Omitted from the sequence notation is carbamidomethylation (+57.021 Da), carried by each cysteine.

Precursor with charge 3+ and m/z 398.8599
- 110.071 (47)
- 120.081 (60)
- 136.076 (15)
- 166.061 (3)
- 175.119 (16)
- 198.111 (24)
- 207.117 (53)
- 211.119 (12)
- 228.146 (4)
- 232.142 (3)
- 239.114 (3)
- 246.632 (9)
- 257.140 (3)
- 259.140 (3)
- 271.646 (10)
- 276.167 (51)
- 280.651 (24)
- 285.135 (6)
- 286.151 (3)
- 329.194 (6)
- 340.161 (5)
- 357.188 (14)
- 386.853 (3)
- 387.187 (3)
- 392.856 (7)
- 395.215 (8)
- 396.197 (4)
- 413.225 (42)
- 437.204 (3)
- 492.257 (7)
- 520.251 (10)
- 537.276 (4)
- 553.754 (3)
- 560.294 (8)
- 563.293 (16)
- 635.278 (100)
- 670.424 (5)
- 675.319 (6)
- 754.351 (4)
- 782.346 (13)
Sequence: AREYDFHTR (confidence 99%)
Modifications: none
Mass error: +0.1 ppm
Share of listed intensity explained: 92%
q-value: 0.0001
From protein: Nucleotide sugar dehydrogenase (GQ588_13375, A0A857DMD6)
Neutral mass: 1193.558 Da
Interpreted peaks: y1 (175.12) | y2 (276.17) | y3 (413.23) | y3^2 (207.12) | y4 (560.29) | y4^2 (280.65) | y5 (675.32) | b2 (228.15) | b3 (357.19) | b4 (520.25) | b5 (635.28) | b6 (782.35) | y2-17 (259.14) | y3-18 (395.22) | y3-17 (396.20) | y3-18^2 (198.11) | y4-18^2 (271.65) | y8-17^2 (553.75) | b2-17 (211.12) | b3-17 (340.16) | a3 (329.19) | a4 (492.26) | a6 (754.35) | precursor-18^3 (392.86) | internal HT (239.11) | internal FH-28 (257.14) | internal FH (285.14) | internal RE (286.15) | immonium H (110.07) | immonium F (120.08) | immonium Y (136.08)

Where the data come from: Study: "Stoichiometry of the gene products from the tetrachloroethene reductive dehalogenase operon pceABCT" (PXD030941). Species sampled: Dehalobacter restrictus. Cleaved with trypsin. Instrument: Orbitrap Exploris 480, HCD.